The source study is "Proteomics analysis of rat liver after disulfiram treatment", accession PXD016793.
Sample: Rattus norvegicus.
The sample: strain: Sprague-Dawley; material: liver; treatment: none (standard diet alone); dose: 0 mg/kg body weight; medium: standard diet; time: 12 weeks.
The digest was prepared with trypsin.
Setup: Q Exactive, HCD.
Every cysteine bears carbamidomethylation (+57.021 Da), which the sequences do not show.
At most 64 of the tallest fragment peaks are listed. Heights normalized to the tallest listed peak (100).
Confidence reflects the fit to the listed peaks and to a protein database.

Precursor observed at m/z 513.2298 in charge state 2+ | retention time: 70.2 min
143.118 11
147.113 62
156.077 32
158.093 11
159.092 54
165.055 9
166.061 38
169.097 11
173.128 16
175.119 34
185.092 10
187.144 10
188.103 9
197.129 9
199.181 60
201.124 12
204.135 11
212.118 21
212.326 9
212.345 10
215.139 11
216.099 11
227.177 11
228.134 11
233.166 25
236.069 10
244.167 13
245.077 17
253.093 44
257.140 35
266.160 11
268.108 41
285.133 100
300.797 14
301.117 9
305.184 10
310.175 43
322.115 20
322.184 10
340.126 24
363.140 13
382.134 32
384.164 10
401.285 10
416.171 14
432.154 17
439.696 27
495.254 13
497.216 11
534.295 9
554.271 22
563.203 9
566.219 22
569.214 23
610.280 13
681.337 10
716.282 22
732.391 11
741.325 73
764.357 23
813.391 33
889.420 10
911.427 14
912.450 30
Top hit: FHMDNAYK
Confidence: 0.99
Modifications: none; Precursor mass error: +1.4 ppm; Matched intensity: 30%; Backbone bonds with an ion: 6 of 7; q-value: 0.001; Source protein: Xanthine dehydrogenase/oxidase (Xdh, P22985); Taxon: Rattus norvegicus; Peptide ends: one end was not made by the enzyme; Residues whose order the peaks leave open: N5-A6
Assignments: 147.113 (y1) | 257.140 (a2) | 285.133 (b2) | 310.175 (y2) | 416.171 (b3) | 432.154 (int MDNA) | 439.696 (y7++) | 495.254 (y4) | 610.280 (y5) | 716.282 (b6) | 741.325 (y6)